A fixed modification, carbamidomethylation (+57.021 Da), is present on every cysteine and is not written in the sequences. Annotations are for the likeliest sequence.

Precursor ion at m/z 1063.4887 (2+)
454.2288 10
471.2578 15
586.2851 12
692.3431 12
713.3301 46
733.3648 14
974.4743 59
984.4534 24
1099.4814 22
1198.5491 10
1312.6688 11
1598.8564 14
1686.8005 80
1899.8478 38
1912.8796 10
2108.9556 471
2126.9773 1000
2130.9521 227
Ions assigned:
692.3431 → y6+
984.4534 → y8+
1099.4814 → y9+
1198.5491 → y10+
471.2578 → b4+
586.2851 → b5+
454.2288 → b4-NH3+
Peptide: QVKDN[Deamidated]ENVVN[Deamidated]EYSSELEK
Certainty: probable, 85%
Molecular formula: C89H140N22O38; Calculated monoisotopic mass: 2124.9699 Da; Mass error: -3.3 ppm; Matched intensity: 5%; Cleavages seen: 6 of 17; Source protein: Fibrinogen beta chain (FGB, P02675); Position in protein: 161-178; Protein's organism: Homo sapiens; Observed mass: 2124.963 Da

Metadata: Organism(s): Homo sapiens. Proteolytic enzyme: trypsin. Recorded on timsTOF Pro. Note that fragments of known charge are reported as if singly charged.